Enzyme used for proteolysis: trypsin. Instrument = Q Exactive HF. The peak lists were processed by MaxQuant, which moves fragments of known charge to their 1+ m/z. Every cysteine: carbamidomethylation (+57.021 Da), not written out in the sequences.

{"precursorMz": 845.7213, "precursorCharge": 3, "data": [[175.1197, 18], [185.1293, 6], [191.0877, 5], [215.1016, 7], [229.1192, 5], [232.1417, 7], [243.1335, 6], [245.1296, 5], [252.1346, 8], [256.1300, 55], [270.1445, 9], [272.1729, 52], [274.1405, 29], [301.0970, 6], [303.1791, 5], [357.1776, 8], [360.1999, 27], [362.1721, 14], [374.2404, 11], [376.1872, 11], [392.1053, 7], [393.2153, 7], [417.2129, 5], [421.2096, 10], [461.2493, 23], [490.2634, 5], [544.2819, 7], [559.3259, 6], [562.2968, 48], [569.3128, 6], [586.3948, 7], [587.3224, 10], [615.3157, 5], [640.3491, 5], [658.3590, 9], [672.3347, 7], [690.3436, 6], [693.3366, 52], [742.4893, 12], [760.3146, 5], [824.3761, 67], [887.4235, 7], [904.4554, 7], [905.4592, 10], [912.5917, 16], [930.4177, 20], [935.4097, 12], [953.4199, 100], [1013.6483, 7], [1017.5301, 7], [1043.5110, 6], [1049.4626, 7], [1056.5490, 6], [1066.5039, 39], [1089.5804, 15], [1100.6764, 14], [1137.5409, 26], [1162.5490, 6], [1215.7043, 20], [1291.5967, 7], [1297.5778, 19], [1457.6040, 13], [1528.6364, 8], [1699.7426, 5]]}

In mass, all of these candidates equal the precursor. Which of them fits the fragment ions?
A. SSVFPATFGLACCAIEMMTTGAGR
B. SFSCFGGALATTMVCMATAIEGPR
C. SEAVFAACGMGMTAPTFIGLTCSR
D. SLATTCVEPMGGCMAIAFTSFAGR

Result: A, SSVFPATFGLACCAIEMMTTGAGR. Matched b and y ions per candidate: 17 for A, 2 for B, 3 for C and 3 for D.

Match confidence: very strong, 99%
What each peak is: 175.1197 (y1), 185.1293 (internal LA), 232.1417 (y2), 243.1335 (internal IE), 245.1296 (internal FP), 252.1346 (internal PAT-H2O), 256.1300 (b3-H2O), 270.1445 (internal PAT), 274.1405 (b3), 303.1791 (y3), 360.1999 (y4), 392.1053 (internal ACC), 393.2153 (a4), 417.2129 (internal FPAT), 421.2096 (b4), 461.2493 (y5), 544.2819 (y6-H2O), 562.2968 (y6), 587.3224 (internal PATFGL), 672.3347 (b7-H2O), 690.3436 (b7), 693.3366 (y7), 824.3761 (y8), 935.4097 (y9-H2O), 953.4199 (y9), 1066.5039 (y10), 1137.5409 (y11), 1297.5778 (y12), 1457.6040 (y13), 1528.6364 (y14)